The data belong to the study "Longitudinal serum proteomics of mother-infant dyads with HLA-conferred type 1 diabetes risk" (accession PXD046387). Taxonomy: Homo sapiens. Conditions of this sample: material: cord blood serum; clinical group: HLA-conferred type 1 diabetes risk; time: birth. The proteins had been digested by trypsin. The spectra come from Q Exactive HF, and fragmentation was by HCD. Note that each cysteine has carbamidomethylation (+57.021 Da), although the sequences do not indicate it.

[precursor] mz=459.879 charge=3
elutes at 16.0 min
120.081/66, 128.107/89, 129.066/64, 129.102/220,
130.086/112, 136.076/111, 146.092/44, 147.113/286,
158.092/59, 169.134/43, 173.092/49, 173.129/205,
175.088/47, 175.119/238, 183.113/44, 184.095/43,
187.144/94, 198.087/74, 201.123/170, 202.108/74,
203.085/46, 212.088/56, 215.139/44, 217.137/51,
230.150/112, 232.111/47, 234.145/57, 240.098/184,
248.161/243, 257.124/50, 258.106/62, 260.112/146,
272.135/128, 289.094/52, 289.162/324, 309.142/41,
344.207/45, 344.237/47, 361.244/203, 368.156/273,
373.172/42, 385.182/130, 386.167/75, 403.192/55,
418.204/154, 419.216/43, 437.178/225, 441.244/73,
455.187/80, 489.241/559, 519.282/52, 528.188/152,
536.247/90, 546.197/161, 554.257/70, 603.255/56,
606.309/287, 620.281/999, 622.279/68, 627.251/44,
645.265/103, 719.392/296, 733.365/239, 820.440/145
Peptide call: EQQCVIMAENR
P(correct): 99%
Modified residues: only the fixed ones | Elemental formula: C54H92N18O20S2 | Explained intensity: 46% | Bonds covered: 9 of 10 | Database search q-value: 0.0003 | Observed mass: 1376.615 Da | Residues whose order the peaks leave open: E1-Q2
Fragment annotation: 158.092: y1-NH3, 175.119: y1, 203.085: internal MA, 240.098: b2-H2O, 257.124: internal QQ, 258.106: b2, 272.135: y2-NH3, 289.094: internal QC, 289.162: y2, 368.156: b3-H2O, 386.167: b3, 418.204: y3, 489.241: y4, 528.188: b4-H2O, 546.197: b4, 603.255: y5-NH3, 620.281: y5, 627.251: b5-H2O, 645.265: b5, 733.365: y6